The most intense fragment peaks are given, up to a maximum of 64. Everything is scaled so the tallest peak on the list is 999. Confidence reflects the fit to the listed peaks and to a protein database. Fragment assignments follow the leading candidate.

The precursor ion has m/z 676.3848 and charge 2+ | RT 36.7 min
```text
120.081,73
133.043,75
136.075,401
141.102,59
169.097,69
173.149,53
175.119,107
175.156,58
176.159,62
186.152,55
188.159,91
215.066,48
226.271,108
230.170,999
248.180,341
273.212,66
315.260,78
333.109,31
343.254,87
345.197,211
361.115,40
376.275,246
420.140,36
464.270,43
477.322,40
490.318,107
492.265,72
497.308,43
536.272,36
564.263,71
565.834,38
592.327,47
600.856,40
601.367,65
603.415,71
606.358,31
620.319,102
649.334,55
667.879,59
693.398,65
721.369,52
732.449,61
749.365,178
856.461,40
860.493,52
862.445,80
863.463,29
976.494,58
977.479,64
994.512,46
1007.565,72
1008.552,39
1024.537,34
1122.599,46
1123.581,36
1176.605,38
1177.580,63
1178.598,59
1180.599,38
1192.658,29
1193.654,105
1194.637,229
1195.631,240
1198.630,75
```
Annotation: y1 +K[TMT6plex] at 376.275 | y2 +N at 490.318 | y4 +EL at 732.449 | y5 +Q at 860.493 | y6 +F at 1007.565 | b1 +[TMT6plex]-D at 345.197 | b2 +F at 492.265 | b3 +Q at 620.319 | b4 +E at 749.365 | b5 +L at 862.445 | b6 +N at 976.494 | a2 at 464.270 | a3 at 592.327 | a4 at 721.369 | precursor-NH3++ at 667.879 | Imm-F at 120.081 | intact tag at 230.170
Proposed sequence: [TMT6plex]-DFQELNK[TMT6plex], near certain
Mods: a TMT 6/10/11-plex tag on the N-terminus and a TMT 6/10/11-plex tag on K7
Chemical formula: C55[13C]8H100N12[15N]2O18
Mass error: +0.1 ppm
Bonds covered: 6 of 6
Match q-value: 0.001
Protein match: N-acetylglucosamine-1-phosphotransferase subunits alpha/beta (GNPTAB, Q3T906)
Position in protein: 276-282

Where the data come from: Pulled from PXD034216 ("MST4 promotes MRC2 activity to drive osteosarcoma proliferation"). The sample was sourced from Homo sapiens. The sample: strain: SaOS-2; material: osteosarcoma cells; tmt mix: MST4 overexpression and empty vector control, three replicates each. Proteolytic enzyme: trypsin. Tandem mass spectra were obtained on Orbitrap Fusion by means of HCD fragmentation.